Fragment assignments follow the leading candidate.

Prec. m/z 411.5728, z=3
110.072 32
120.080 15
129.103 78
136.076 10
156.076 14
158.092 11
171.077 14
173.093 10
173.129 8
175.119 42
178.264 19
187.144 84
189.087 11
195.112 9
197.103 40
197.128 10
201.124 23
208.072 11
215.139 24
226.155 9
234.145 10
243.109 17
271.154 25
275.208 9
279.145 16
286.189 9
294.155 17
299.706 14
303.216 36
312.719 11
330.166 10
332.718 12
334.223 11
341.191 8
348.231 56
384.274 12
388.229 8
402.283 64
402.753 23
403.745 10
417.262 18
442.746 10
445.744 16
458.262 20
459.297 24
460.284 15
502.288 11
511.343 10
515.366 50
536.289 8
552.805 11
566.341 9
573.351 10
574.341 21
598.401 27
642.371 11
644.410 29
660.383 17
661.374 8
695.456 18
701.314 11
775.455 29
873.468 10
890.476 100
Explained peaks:
175.119 → y1 +R
303.216 → y2 +K
402.283 → y3 +V
515.366 → y4 +L
644.410 → y5 +E
775.455 → y6 +M
388.229 → y6^2
890.476 → y7 +D
445.744 → y7^2
502.288 → y8^2 +I
552.805 → y9^2 +T
458.262 → b4
158.092 → y1-NH3
286.189 → y2-NH3
384.274 → y3-H2O
701.314 → b6-NH3
330.166 → int. TID
Likeliest peptide: KTIDMELVKR (confident, 99%)
Mods: none | Elemental formula: C53H97N15O16S | Calculated monoisotopic mass: 1231.6958 Da | Error: +0.6 ppm | Bond coverage: 9 of 9 | Source protein: Transforming growth factor beta-1 proprotein (TGFB1, P01137) | Location: 34-43 | Taxon: Homo sapiens | Neutral mass: 1231.697 Da
Likely interfering peptide: RLFVGSIPKSK (3+), giving y2 234.145, b3 417.262, y4 459.297, b5 573.351, b6 660.383

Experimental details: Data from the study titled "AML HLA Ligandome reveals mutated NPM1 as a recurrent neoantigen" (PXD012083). Sample from Homo sapiens. Recorded for this sample: clinical group: acute myeloid leukemia; extract: HLA-bound peptides (immunoprecipitation). These peptides were analyzed without prior protease digestion. Fragmentation | HCD.